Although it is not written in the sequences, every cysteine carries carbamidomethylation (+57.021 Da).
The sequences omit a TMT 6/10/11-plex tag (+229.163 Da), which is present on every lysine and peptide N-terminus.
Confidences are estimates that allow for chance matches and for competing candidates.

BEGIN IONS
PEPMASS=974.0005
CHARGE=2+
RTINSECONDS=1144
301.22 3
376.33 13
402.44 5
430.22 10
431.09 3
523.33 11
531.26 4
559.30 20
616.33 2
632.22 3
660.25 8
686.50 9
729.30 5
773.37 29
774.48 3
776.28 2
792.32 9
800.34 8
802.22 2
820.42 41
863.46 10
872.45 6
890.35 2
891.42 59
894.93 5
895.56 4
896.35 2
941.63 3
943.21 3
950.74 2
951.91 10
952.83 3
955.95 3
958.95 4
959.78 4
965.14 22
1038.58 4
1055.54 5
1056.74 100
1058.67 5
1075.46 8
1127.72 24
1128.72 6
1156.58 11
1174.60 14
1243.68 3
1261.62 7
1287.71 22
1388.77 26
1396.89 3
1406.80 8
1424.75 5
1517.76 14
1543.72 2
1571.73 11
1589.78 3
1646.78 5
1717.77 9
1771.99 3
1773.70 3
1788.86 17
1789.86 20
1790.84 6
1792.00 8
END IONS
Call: AEETCAPSVSYFK [99%]
Modified residues: only the fixed ones
Precursor mass error: +0.2 ppm
Share of listed intensity explained: 78%
Bond coverage: 11 of 12
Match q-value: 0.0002
Taxon: Homo sapiens
Measured neutral mass: 1945.986 Da
Assigned peaks:
301.22 b1
376.33 y1
430.22 b2
431.09 b2 iso1
523.33 y2
531.26 a3
559.30 b3
660.25 b4
686.50 y3
773.37 y4
774.48 y4 iso1
792.32 a5
820.42 b5
863.46 a6
872.45 y5
891.42 b6
941.63 y6-H2O
965.14 p-H2O^2+
1038.58 y7-H2O
1056.74 y7
1075.46 b8
1127.72 y8
1128.72 y8 iso1
1156.58 b9-H2O
1174.60 b9
1243.68 b10-H2O
1261.62 b10
1287.71 y9
1388.77 y10
1406.80 b11-H2O
1424.75 b11
1517.76 y11
1543.72 a12
1571.73 b12
1646.78 y12

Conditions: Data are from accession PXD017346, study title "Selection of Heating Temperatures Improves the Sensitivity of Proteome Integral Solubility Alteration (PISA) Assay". The origin of the sample is Homo sapiens. Digested with trypsin. Fragmentation by CID; spectra measured on Orbitrap Fusion. Expect fragment mass errors of up to 0.5 m/z.